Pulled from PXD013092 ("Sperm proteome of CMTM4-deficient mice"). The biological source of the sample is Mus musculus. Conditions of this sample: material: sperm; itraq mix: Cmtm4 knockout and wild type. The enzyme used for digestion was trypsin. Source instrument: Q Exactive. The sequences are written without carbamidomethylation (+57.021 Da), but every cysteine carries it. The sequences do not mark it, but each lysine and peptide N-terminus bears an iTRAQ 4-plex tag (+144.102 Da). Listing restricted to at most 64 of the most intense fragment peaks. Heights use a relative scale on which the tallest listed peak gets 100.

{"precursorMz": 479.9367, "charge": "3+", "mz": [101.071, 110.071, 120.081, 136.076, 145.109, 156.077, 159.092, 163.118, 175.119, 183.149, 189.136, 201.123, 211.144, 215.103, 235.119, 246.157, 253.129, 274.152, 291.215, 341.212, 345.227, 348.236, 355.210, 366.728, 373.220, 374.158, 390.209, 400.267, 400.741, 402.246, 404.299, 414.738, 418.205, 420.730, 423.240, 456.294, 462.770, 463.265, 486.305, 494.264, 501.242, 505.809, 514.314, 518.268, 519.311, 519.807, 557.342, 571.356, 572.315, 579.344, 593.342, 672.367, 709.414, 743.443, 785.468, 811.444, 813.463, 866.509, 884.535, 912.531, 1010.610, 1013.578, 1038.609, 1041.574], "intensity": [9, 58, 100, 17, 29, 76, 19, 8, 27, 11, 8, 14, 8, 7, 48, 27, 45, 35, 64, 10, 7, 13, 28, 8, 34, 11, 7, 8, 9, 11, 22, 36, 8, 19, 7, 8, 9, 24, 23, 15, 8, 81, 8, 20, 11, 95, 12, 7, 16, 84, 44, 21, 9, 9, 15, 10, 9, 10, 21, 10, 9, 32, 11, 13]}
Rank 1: EVLADRPLFPH 99%
PTMs: only the fixed ones | Chemical formula: C64[13C]3H104N17[15N]O17 | Calculated monoisotopic mass: 1436.7898 Da | Mass error: -1.1 ppm | Intensity explained: 54% | Bond coverage: 10 of 10 | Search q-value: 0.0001 | Precursor neutral mass: 1436.788 Da | Order taken from the database: none
Annotated peaks:
110.071: imm H
120.081: imm F
145.109: tag ion
156.077: y1
183.149: int PL-CO
211.144: int PL
235.119: y2-H2O
246.157: a1
253.129: y2
274.152: b1
345.227: a2
355.210: b2-H2O
373.220: b2
414.738: b6^2
463.265: b7^2
486.305: b3
514.314: int RPLF
519.807: b8^2
557.342: b4
593.342: b9^2
672.367: b5
811.444: b6-NH3
1010.610: a8
1038.609: b8